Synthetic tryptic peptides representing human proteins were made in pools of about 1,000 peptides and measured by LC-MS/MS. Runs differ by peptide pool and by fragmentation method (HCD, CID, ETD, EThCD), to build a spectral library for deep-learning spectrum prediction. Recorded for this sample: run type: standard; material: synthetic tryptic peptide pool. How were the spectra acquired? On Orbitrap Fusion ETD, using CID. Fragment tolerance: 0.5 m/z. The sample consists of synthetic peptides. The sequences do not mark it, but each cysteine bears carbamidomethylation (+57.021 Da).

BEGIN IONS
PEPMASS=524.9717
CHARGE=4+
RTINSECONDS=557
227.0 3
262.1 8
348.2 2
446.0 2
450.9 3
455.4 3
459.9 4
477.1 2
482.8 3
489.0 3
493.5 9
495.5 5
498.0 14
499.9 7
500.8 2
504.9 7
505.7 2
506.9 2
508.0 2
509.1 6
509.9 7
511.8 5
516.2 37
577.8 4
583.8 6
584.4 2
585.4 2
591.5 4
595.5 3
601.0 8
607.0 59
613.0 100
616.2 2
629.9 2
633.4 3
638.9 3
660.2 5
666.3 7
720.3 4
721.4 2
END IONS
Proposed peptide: TCSSM[Oxidation]TSHGSSHTSGVESGGK - 99%
Elemental formula: C79H129N27O36S2; Mass error: +2.0 ppm; Bonds covered: 5 of 20; Observed mass: 2095.858 Da
Fragment matches: b2 = 262.1, y13++ = 595.5, y19+++ or b18+++ = 613.0, y7 = 633.4, b12++ = 638.9, y8 = 720.3, y8 13C = 721.4